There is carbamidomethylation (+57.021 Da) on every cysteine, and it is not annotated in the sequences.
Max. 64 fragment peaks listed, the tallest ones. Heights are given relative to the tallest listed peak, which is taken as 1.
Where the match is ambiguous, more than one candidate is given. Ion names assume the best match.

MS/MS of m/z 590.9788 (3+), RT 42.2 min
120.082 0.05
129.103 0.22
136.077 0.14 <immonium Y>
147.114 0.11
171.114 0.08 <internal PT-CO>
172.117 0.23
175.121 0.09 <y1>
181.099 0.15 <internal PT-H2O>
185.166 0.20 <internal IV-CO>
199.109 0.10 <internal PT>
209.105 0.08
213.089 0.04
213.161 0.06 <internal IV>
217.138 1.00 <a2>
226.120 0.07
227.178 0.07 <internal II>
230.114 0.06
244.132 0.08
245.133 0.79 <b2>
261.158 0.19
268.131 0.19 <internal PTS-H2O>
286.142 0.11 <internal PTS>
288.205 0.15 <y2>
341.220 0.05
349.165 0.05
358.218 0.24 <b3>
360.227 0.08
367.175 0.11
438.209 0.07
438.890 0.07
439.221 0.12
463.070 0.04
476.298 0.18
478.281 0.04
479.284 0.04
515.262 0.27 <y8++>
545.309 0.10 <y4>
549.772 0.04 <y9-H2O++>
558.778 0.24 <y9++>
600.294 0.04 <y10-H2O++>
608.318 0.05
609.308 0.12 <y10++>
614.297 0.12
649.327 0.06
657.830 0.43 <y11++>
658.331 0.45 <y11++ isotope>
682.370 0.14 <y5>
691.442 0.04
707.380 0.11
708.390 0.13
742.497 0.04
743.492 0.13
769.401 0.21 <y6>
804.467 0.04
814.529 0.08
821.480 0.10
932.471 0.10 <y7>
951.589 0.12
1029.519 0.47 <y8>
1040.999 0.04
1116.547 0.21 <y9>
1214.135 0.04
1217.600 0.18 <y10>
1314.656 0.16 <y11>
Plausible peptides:
1) MIIVPTSPYSHQELR (0.99)
Formula: C79H127N21O23S
Bond coverage: 12 of 14
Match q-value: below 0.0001
Taxon: Trichoplusia ni
Neutral mass: 1769.915 Da

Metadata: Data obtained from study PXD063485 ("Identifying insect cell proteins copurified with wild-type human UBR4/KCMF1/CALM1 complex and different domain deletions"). The analysed material came from Trichoplusia ni. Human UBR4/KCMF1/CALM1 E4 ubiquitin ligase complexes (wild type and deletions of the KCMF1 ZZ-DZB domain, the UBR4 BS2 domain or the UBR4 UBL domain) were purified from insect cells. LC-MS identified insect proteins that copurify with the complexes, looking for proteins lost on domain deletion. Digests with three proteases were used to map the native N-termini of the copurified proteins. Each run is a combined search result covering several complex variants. Conditions of this sample: strain: High Five cells; material: purified recombinant human UBR4/KCMF1/CALM1 complex with copurified insect proteins; extract: HisTrap affinity and size-exclusion purification. Cleaved with trypsin. Instrument and fragmentation method: Orbitrap Exploris 480, HCD.